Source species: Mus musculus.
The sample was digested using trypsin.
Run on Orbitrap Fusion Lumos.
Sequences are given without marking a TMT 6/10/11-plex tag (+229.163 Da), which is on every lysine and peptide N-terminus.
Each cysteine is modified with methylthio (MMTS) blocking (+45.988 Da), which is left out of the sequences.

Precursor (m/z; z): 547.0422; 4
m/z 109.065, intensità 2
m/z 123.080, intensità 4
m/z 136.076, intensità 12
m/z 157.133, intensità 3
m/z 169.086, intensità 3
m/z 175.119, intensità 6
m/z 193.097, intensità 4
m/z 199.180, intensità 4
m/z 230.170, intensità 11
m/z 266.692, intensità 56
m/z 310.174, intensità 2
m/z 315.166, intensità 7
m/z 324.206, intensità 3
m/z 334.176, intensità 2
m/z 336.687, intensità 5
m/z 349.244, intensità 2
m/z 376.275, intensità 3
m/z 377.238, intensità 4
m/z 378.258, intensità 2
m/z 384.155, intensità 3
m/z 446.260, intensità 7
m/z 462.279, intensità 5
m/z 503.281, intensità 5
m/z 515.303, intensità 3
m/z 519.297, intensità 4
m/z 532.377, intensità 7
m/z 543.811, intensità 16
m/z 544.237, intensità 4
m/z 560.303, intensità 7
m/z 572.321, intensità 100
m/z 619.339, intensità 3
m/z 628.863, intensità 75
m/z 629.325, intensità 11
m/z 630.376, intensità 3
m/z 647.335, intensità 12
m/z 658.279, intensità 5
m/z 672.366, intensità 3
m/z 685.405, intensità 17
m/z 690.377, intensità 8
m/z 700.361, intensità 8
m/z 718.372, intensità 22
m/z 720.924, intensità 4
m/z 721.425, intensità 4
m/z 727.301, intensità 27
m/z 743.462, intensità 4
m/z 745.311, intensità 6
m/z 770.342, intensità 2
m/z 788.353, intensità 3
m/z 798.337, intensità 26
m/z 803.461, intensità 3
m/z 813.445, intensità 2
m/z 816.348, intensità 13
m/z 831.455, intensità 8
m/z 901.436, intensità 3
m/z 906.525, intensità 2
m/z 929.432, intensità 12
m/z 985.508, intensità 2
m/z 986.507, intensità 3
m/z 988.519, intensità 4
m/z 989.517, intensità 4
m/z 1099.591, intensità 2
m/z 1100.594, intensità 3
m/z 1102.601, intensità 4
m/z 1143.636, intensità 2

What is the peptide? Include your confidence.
{"FS(+79.97)GGSAIIGYYLDKR": "99%"}

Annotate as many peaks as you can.
175.12 [y1]; 532.38 [y2]; 266.69 [y2 2+]; 324.21 [y3 2+]; 462.28 [y5 2+]; 543.81 [y6 2+]; 1143.64 [y7]; 572.32 [y7 2+]; 628.86 [y8 2+]; 685.41 [y9 2+]; 720.92 [y10 2+]; 377.24 [b1]; 544.24 [b2]; 658.28 [b4]; 745.31 [b5]; 816.35 [b6]; 929.43 [b7]; 630.38 [y3-NH3]; 743.46 [y4-NH3]; 906.53 [y5-NH3]; 446.26 [b2-H3PO4]; 503.28 [b3-H3PO4]; 560.30 [b4-H3PO4]; 647.34 [b5-H3PO4]; 727.30 [b5-H2O]; 718.37 [b6-H3PO4]; 798.34 [b6-H2O]; 831.46 [b7-H3PO4]; 349.24 [a1]; 788.35 [a6]; 901.44 [a7]; 334.18 [internal IGY]; 384.16 [internal GYY]; 136.08 [imm Y]; 230.17 [tag ion]; 721.43 [y10 2+ M+1]

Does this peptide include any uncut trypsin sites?
Yes, 1; the enzyme did not cut after K14.

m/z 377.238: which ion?
That peak, m/z 377.238, is b1: the first residue (F), charge 1+.